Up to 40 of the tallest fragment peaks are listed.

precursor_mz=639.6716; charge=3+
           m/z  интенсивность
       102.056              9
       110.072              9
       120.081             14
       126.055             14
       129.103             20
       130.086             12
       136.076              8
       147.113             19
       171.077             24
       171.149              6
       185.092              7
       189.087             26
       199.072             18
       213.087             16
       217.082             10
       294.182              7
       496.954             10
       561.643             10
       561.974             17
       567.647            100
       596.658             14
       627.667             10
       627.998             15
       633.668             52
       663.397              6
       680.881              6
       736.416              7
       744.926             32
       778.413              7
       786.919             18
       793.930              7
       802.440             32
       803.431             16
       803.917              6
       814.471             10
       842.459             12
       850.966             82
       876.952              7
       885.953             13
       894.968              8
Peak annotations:
- a1, 102.056
- imm(H), 110.072
- imm(F), 120.081
- y1-H2O, 129.103
- y1-NH3, 130.086
- imm(Y), 136.076
- y1, 147.113
- internal SP, 185.092
- a2, 189.087
- b2-H2O, 199.072
- internal PD, 213.087
- b2, 217.082
- y2, 294.182
- y13+++, 567.647
- y14+++, 596.658
- precursor-H2O+++, 633.668
- y10++, 663.397
- y11-NH3++, 736.416
- y11++, 744.926
- y12-NH3++, 793.930
- y12++, 802.440
- y6, 814.471
- y13-NH3++, 842.459
- y13++, 850.966
- b14-H2O++, 876.952
- b14++, 885.953
Rank 1: ESPDYERIINLRHFK
Probability correct: 99%
Mods: none; Theoretical neutral mass: 1915.9904 Da; Source protein: Aldehyde dehydrogenase family 3 member A2 (ALDH3A2, P51648); Protein positions: 275-289; Taxon: Homo sapiens; Observed mass: 1915.993 Da; Order not shown by the fragments: E6-I9, N10-H13

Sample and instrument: Sample origin: Homo sapiens. Sample details: method: Q Exactive, LC-MS/MS. The protease used was trypsin. For these spectra the fragmentation method was HCD.